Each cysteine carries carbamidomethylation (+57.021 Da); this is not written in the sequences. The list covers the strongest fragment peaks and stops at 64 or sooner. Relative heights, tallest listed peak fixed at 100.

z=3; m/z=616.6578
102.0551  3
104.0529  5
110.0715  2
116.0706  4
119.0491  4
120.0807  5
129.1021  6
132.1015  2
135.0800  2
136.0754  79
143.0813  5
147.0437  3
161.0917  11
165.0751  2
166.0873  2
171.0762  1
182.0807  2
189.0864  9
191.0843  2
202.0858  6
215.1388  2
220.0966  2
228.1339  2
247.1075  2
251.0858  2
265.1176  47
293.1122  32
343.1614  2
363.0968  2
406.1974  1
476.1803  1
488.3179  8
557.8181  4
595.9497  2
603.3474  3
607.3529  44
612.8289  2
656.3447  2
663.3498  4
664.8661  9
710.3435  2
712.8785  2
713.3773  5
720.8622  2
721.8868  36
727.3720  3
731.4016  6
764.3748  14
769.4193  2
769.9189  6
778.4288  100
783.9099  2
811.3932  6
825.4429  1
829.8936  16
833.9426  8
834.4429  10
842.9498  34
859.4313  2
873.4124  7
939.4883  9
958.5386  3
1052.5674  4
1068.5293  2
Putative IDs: {"YELNDVRNIQDRSLL": "very strong"}
Chemical formula: C79H130N24O27; Precursor mass error: -1.2 ppm; Explained intensity: 74%; Cleavages seen: 10 of 14; Organism: Homo sapiens; Precursor neutral mass: 1846.952 Da; Order not fixed by the main ion series: R7-I9, R12-L14
Identified fragments:
102.0551  3 [imm E]
104.0529  5 [?]
110.0715  2 [?]
116.0706  4 [?]
119.0491  4 [?]
120.0807  5 [?]
129.1021  6 [?]
132.1015  2 [y1]
135.0800  2 [?]
136.0754  79 [imm Y]
143.0813  5 [?]
147.0437  3 [?]
161.0917  11 [?]
165.0751  2 [?]
166.0873  2 [?]
171.0762  1 [?]
182.0807  2 [?]
189.0864  9 [?]
191.0843  2 [?]
202.0858  6 [?]
215.1388  2 [?]
220.0966  2 [?]
228.1339  2 [internal-LN]
247.1075  2 [?]
251.0858  2 [?]
265.1176  47 [a2]
293.1122  32 [b2]
343.1614  2 [internal-LND]
363.0968  2 [?]
406.1974  1 [b3]
476.1803  1 [?]
488.3179  8 [y4]
557.8181  4 [y9^2]
595.9497  2 [?]
603.3474  3 [y5]
607.3529  44 [y10^2]
612.8289  2 [?]
656.3447  2 [?]
663.3498  4 [?]
664.8661  9 [y11^2]
710.3435  2 [?]
712.8785  2 [y12-H2O^2]
713.3773  5 [y12-NH3^2]
720.8622  2 [?]
721.8868  36 [y12^2]
727.3720  3 [?]
731.4016  6 [y6]
764.3748  14 [?]
769.4193  2 [y13-H2O^2]
769.9189  6 [y13-NH3^2]
778.4288  100 [y13^2]
783.9099  2 [?]
811.3932  6 [?]
825.4429  1 [?]
829.8936  16 [?]
833.9426  8 [y14-H2O^2]
834.4429  10 [y14-NH3^2]
842.9498  34 [y14^2]
859.4313  2 [?]
873.4124  7 [b7-NH3]
939.4883  9 [?]
958.5386  3 [?]
1052.5674  4 [?]
1068.5293  2 [?]
Probable co-eluting peptide: TSMSDCLIKTVRSEGY, 3+, precursor 616.29. Ions: y1 182.08, b2 189.09, y6 710.34, y7 811.39, y8 939.49, y9 1052.57

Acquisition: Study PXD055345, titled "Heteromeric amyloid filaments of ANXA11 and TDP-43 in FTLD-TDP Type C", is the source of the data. organism=Homo sapiens. Sarkosyl-insoluble filaments were extracted from cortex of individuals with FTLD-TDP Type C and analysed by chymotryptic peptide mass spectrometry. The aim was to identify the proteins that make up the filaments, including ANXA11 together with TDP-43. Runs are STAGE-tip peptide fractions from two individuals. Experimental condition: material: prefrontal cortex, sarkosyl-insoluble filament extract; clinical group: FTLD-TDP type C; extract: sarkosyl-insoluble, chymotrypsin digest; fraction: 4. Digestion protease: chymotrypsin. Mass spectrometer Q Exactive Plus, fragmentation HCD.